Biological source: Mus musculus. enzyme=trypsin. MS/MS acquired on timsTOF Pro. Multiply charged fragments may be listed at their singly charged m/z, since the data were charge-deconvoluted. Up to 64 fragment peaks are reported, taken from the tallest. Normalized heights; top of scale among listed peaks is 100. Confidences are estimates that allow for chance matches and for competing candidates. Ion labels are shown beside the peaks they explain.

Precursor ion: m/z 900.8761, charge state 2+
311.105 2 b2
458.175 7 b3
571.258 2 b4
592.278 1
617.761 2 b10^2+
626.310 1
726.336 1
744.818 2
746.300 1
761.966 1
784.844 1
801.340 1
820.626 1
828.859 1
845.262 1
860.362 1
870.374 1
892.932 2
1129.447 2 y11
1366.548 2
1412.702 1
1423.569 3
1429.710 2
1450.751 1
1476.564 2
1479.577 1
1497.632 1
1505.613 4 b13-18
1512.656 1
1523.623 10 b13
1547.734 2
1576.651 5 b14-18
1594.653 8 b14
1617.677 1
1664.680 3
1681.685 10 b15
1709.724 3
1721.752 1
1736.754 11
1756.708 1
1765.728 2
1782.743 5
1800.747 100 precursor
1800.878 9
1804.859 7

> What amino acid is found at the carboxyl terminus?
Residue: threonine (T).

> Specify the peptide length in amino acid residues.
16 amino acid residues.

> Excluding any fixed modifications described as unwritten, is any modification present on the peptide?
Yes, report oxidation on M1 and carbamidomethylation on C9.

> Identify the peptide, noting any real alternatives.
{"M(+15.99)YFLTAHHC(+57.02)GMGTAST": 0.99}